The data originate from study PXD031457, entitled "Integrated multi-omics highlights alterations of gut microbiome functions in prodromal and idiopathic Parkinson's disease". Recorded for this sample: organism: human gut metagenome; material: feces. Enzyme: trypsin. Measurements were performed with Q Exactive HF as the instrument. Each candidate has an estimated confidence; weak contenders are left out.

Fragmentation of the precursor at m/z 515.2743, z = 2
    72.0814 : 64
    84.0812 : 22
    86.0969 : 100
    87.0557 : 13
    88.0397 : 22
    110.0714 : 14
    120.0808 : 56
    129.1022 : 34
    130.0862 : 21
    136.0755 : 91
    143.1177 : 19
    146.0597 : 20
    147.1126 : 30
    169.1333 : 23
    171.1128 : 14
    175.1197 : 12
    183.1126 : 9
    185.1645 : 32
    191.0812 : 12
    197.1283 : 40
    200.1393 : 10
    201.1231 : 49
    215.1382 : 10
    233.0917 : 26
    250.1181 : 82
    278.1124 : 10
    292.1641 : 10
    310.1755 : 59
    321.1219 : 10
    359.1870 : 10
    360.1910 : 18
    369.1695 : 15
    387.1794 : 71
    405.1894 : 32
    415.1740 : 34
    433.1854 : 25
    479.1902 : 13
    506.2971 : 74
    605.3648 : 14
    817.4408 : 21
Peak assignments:
m/z 147.1126: y1
m/z 310.1755: y2
m/z 506.2971: y4
m/z 605.3648: y5
m/z 278.1124: b2
m/z 129.1022: y1-H2O
m/z 130.0862: y1-NH3
m/z 292.1641: y2-H2O
m/z 87.0557: a1
m/z 250.1181: a2
m/z 169.1333: VP-CO internal
m/z 197.1283: VP internal
m/z 360.1910: PVY internal
m/z 72.0814: immonium V
m/z 84.0812: immonium K-NH3
m/z 120.0808: immonium F
m/z 136.0755: immonium Y
Assignment: NYFVPVYK
Estimated probability: 99%
Chemical formula: C52H72N10O12 | Calculated mass: 1028.5331 Da | Bond coverage: 5 of 7 | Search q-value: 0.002 | Precursor neutral mass: 1028.534 Da | Stretches of unproven order: N1-Y2, P5-V6